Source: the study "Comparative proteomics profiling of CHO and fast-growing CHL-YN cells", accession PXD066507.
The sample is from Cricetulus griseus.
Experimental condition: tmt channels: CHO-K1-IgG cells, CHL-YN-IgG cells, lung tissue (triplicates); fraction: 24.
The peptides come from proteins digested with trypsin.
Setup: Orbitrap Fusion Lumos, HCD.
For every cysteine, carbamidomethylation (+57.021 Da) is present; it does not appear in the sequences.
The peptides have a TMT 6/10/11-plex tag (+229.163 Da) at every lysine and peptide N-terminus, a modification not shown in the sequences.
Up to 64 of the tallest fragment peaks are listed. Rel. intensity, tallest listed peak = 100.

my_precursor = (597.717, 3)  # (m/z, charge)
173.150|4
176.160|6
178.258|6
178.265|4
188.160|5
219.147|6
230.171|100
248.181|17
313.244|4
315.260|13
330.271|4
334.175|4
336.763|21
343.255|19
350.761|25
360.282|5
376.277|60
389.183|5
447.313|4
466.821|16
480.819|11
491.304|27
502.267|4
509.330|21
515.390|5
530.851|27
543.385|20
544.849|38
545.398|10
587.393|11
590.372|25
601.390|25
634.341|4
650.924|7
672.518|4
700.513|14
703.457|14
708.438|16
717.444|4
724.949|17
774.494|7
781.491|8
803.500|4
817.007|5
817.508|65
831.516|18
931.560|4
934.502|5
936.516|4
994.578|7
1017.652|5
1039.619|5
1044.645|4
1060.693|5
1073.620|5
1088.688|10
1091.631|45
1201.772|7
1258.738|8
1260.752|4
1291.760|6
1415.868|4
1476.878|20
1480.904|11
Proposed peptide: LKPYGALVDK (0.99)
Formula: C76[13C]12H146N15[15N]3O20
Share of listed intensity explained: 62%
Cleavages seen: 9 of 9
Neutral mass: 1790.129 Da
Order not fixed by the main ion series: none
Labelled peaks:
173.150|4 (?)
176.160|6 (?)
178.258|6 (?)
178.265|4 (?)
188.160|5 (?)
219.147|6 (?)
230.171|100 (whole tag)
248.181|17 (?)
313.244|4 (?)
315.260|13 (a1)
330.271|4 (?)
334.175|4 (?)
336.763|21 (?)
343.255|19 (b1)
350.761|25 (b2^2+)
360.282|5 (?)
376.277|60 (y1)
389.183|5 (internal-PYGA)
447.313|4 (?)
466.821|16 (?)
480.819|11 (b4^2+)
491.304|27 (y2)
502.267|4 (internal-PYGAL)
509.330|21 (b5^2+)
515.390|5 (?)
530.851|27 (?)
543.385|20 (?)
544.849|38 (b6^2+)
545.398|10 (?)
587.393|11 (?)
590.372|25 (y3)
601.390|25 (b7^2+)
634.341|4 (?)
650.924|7 (b8^2+)
672.518|4 (a2)
700.513|14 (b2)
703.457|14 (y4)
708.438|16 (b9^2+)
717.444|4 (?)
724.949|17 (y9^2+)
774.494|7 (y5)
781.491|8 (?)
803.500|4 (?)
817.007|5 (?)
817.508|65 (?)
831.516|18 (y6)
931.560|4 (?)
934.502|5 (?)
936.516|4 (?)
994.578|7 (y7)
1017.652|5 (b5)
1039.619|5 (?)
1044.645|4 (?)
1060.693|5 (a6)
1073.620|5 (y8-18)
1088.688|10 (b6)
1091.631|45 (y8)
1201.772|7 (b7)
1258.738|8 (?)
1260.752|4 (?)
1291.760|6 (?)
1415.868|4 (b9)
1476.878|20 (?)
1480.904|11 (?)